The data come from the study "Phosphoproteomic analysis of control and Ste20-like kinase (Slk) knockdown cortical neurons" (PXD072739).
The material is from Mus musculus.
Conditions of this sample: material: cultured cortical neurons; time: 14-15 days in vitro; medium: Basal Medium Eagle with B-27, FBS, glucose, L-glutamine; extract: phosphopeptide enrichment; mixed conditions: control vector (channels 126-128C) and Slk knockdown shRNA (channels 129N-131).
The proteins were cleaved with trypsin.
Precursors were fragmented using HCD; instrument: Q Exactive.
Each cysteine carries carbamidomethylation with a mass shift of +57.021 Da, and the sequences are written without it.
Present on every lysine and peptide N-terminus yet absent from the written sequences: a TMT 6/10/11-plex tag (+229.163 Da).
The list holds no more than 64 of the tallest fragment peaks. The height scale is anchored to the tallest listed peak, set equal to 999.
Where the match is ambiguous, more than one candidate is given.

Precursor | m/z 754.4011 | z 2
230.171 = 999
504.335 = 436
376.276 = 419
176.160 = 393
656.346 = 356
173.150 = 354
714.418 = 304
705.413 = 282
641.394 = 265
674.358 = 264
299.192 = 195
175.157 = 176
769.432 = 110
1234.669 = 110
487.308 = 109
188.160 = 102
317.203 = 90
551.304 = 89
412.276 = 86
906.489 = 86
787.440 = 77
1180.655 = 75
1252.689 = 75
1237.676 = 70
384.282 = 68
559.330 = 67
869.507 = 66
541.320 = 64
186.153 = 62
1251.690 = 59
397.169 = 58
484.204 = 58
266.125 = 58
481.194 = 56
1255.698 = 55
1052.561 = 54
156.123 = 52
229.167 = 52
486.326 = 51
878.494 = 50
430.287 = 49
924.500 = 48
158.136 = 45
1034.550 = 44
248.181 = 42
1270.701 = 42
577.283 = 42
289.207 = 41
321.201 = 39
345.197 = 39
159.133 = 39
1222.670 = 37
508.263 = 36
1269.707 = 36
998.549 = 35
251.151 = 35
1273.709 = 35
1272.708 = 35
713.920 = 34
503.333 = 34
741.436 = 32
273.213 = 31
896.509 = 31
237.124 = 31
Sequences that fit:
- S[Phospho]LEDLHQK [0.99]
Elemental formula: C57[13C]8H109N14[15N]2O22P | Calculated mass: 1506.7849 Da | Error: +1.8 ppm | Cleavages seen: 6 of 7 | Species: Mus musculus | Neutral mass: 1506.788 Da
Assignments:
* 230.171 = intact tag
* 504.335 = y2+
* 376.276 = y1+
* 656.346 = b4-H3PO4+
* 705.413 = precursor-H3PO4++
* 641.394 = y3+
* 769.432 = b5-H3PO4+
* 487.308 = y2-NH3+
* 412.276 = b2-H3PO4+
* 906.489 = b6-H3PO4+
* 869.507 = y5+
* 541.320 = b3-H3PO4+
* 397.169 = b1+
* 486.326 = y2-H2O+
* 1034.550 = b7-H3PO4+
* 998.549 = y6+